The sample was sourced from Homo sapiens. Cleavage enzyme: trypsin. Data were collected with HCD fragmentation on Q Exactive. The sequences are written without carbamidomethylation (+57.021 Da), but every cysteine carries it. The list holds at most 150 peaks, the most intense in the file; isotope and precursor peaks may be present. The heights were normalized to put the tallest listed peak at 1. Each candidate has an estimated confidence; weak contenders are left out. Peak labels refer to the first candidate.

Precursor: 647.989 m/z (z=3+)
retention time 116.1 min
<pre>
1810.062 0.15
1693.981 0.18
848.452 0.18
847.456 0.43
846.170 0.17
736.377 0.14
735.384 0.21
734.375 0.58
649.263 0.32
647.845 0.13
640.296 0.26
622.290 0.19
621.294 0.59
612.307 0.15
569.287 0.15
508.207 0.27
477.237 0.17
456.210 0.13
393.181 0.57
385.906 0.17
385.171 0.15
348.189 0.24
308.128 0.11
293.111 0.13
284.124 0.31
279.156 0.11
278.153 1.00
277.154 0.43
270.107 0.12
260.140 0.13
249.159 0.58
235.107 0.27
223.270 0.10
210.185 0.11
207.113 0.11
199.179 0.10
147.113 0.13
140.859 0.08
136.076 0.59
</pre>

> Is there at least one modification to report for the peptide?
Yes, specifically deamidation on N15.

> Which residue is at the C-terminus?
The residue is lysine (K).

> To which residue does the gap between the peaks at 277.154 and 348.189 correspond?
That is a gap of 71.035, so it matches alanine (A) (residue mass 71.037).

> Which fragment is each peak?
147.113 y1 +K
278.153 y2 +M
393.181 y3 +N[Deamidated]
508.207 y4 +D
621.294 y5 +L
734.375 y6 +L
847.456 y7 +L
277.154 b2 +LY
348.189 b3 +A
640.296 b5 +YE
260.140 y2-H2O
249.159 a2
612.307 a5
207.113 int YA-CO
235.107 int YA
284.124 int PAD
293.111 int YE
385.171 int PADT
456.210 int PADTA
136.076 imm Y
279.156 y2 isotope
735.384 y6 isotope
848.452 y7 isotope

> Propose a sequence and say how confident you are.
* LYAYEPADTALLLDN[Deamidated]MK: very high